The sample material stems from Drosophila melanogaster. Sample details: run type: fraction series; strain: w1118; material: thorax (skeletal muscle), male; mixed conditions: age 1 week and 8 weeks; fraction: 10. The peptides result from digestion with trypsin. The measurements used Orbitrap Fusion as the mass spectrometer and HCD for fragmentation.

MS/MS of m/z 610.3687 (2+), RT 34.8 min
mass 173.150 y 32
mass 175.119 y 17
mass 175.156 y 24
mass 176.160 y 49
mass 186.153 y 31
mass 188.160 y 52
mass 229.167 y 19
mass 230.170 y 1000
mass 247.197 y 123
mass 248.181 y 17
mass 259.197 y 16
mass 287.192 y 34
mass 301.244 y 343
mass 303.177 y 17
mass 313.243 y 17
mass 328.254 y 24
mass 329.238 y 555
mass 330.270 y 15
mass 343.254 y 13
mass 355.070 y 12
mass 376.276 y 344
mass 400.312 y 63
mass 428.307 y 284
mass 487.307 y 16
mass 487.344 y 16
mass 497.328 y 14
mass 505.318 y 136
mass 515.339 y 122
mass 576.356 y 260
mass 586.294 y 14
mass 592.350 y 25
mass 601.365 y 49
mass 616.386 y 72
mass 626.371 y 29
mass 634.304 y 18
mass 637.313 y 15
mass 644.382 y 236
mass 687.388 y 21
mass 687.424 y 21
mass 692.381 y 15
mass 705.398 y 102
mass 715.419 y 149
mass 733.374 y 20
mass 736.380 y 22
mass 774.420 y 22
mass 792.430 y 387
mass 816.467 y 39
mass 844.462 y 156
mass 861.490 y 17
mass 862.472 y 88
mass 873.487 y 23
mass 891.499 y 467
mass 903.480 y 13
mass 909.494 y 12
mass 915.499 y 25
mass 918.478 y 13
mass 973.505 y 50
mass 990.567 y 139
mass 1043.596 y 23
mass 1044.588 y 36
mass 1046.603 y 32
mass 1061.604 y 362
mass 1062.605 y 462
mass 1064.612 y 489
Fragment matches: 376.276 (y1 +K[TMT6plex]), 505.318 (y2 +E), 576.356 (y3 +A), 705.398 (y4 +E), 792.430 (y5 +S), 891.499 (y6 +V), 329.238 (b1 +[TMT6plex]-V), 428.307 (b2 +V), 515.339 (b3 +S), 644.382 (b4 +E), 715.419 (b5 +A), 844.462 (b6 +E), 487.307 (y2-H2O), 687.388 (y4-H2O), 774.420 (y5-H2O), 873.487 (y6-H2O), 497.328 (b3-H2O), 626.371 (b4-H2O), 301.244 (a1), 400.312 (a2), 487.344 (a3), 616.386 (a4), 687.424 (a5), 816.467 (a6), 601.365 (precursor-H2O++), 230.170 (cleaved tag)
What it could be:
1) [TMT6plex]-VVSEAEK[TMT6plex] 99%
Elemental formula: C48[13C]8H96N10[15N]2O17 | Theoretical neutral mass: 1218.7225 Da | Intensity explained: 67% | Bond coverage: 6 of 6 | Order not fixed by the main ion series: none